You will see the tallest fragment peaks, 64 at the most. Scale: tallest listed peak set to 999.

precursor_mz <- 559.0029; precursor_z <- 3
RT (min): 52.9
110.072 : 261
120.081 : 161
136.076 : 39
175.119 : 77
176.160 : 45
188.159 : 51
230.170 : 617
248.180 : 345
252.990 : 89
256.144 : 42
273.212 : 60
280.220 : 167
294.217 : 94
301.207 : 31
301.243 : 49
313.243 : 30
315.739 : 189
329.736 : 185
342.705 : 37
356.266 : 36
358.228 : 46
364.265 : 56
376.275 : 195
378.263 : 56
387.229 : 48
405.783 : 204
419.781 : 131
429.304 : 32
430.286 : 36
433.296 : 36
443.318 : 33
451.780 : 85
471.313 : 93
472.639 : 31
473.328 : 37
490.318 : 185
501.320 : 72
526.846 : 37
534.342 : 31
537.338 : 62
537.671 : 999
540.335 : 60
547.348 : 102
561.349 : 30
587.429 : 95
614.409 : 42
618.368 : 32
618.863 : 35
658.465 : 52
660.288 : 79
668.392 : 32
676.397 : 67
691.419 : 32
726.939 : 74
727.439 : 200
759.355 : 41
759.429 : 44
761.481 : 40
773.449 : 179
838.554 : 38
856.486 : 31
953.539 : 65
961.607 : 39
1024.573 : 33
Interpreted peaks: y1 +K[TMT6plex] 376.275 | y2 +N 490.318 | y3 +W 676.397 | y4 +P 773.449 | y4^2 387.229 | b1 +[TMT6plex]-K[TMT6plex] 587.429 | b1^2 294.217 | b2 +A 658.465 | b2^2 329.736 | b3^2 +P 378.263 | b4^2 +M[Oxidation] 451.780 | y5-64 856.486 | y6-64 953.539 | y7-64 1024.573 | b4-64 838.554 | parent-64^3 537.671 | whole tag 230.170
Peptide call: [TMT6plex]-K[TMT6plex]APM[Oxidation]PWNK[TMT6plex] [99%]
Modified residues: a TMT 6/10/11-plex tag on the N-terminus, a TMT 6/10/11-plex tag on K1, oxidation on M4 and a TMT 6/10/11-plex tag on K8
Formula: C69[13C]12H130N15[15N]3O17S
Monoisotopic mass: 1673.9896 Da
Mass error: -1.6 ppm
Matched intensity: 46%
Backbone bonds with an ion: 7 of 7
Protein match: RNA cytosine C(5)-methyltransferase NSUN2 (Nsun2, Q1HFZ0)
Protein positions: 430-437
Taxon: Mus musculus
Precursor neutral mass: 1673.987 Da
Stretches of unproven order: none

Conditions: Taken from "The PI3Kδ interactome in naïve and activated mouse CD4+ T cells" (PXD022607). The sample was obtained from Mus musculus. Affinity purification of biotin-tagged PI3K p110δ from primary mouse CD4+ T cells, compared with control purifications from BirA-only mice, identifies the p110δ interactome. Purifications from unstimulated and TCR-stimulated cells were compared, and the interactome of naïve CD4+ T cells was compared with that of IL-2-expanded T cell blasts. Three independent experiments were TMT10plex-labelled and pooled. The sample: material: CD4+ T cell blasts; extract: streptavidin affinity purification; mixed: p110δ-AviTag vs control pull-down, unstimulated vs TCR-stimulated. Cleavage enzyme: trypsin. Acquired on Q Exactive Plus with HCD.